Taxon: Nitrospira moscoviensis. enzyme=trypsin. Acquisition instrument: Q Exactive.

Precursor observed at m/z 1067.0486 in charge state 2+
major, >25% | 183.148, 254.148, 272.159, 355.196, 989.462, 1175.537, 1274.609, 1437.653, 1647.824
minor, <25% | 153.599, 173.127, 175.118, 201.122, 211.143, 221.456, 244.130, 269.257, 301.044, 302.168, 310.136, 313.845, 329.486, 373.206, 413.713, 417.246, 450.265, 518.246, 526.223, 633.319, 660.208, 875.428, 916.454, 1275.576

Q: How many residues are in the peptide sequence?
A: Number of residues: 19.

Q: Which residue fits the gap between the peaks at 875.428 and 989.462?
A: Gap: 114.034 | Match: asparagine (N) | Residue mass: 114.043

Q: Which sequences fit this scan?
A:
#1 LASLTPIYVWNGANTDLER [fairly high, 95%]

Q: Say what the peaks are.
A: 173.127 internal-SL-28, 175.118 y1, 183.148 internal-PI-28, 201.122 internal-SL, 211.143 internal-PI, 254.148 b3-18, 272.159 b3, 302.168 internal-SLT, 373.206 internal-ASLT, 417.246 y3, 633.319 y5, 875.428 y8, 989.462 y9, 1175.537 y10, 1274.609 y11, 1437.653 y12, 1647.824 y14

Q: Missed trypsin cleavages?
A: Count: 0.